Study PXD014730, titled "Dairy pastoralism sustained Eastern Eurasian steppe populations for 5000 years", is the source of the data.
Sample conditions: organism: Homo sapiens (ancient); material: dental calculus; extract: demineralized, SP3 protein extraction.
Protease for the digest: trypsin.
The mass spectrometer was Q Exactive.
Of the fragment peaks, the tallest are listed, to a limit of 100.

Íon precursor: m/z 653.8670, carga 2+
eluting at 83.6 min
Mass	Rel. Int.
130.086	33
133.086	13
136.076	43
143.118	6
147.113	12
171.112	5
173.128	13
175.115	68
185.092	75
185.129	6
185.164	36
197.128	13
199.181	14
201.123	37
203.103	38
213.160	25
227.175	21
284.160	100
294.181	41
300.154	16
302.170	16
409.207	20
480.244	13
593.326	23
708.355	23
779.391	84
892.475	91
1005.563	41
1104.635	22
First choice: TTVLLADIADFK (0.99)
Formula: C60H99N13O19; Precursor mass error: +1.1 ppm; Share of listed intensity explained: 84%; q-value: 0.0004
Assigned peaks: 147.113 -> y1, 294.181 -> y2, 409.207 -> y3, 480.244 -> y4, 593.326 -> y5, 708.355 -> y6, 779.391 -> y7, 892.475 -> y8, 1005.563 -> y9, 1104.635 -> y10, 203.103 -> b2, 302.170 -> b3, 130.086 -> y1-NH3, 185.092 -> b2-H2O, 284.160 -> b3-H2O, 173.128 -> internal TV-CO, 185.129 -> internal LA, 185.164 -> internal VL-CO, 199.181 -> internal LL-CO, 201.123 -> internal TV, 213.160 -> internal VL, 227.175 -> internal LL, 300.154 -> internal LAD